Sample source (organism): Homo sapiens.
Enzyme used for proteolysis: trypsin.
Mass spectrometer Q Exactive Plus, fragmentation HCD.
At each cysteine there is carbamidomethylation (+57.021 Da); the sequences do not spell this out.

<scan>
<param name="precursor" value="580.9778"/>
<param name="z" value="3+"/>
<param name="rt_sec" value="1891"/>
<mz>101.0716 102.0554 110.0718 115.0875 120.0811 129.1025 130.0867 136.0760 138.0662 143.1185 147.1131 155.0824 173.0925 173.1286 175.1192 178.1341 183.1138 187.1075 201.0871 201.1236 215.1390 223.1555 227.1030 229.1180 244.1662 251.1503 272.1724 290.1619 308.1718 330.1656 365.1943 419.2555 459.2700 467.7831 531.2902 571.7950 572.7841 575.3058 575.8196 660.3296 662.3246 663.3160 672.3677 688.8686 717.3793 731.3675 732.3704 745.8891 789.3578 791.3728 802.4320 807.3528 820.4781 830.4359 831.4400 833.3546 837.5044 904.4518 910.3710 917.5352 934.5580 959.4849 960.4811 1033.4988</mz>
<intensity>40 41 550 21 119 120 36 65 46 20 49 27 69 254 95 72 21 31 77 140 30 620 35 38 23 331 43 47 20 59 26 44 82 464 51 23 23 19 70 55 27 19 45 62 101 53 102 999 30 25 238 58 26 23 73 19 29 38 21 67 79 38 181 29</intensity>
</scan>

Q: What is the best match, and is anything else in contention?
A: {"HIGGPESEPPQALRPR": "very high, 99%"}

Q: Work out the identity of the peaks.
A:
immonium Q	101.0716
immonium E	102.0554
immonium H	110.0718
internal GP	155.0824
y1+	175.1192
a2+	223.1555
internal PE	227.1030
b2+	251.1503
y2+	272.1724
b3-H2O+	290.1619
b3+	308.1718
b4+	365.1943
y7++	419.2555
y8-NH3++	459.2700
y8++	467.7831
prec-NH3+++	575.3058
y10++	575.8196
y12++	688.8686
y13++	717.3793
y14++	745.8891
b8-H2O+	789.3578
y15++	802.4320
y7-NH3+	820.4781
y7+	837.5044
y8-NH3+	917.5352
y8+	934.5580

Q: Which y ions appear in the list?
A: y1, y2, y7, y8, y10, y12, y13, y14 and y15.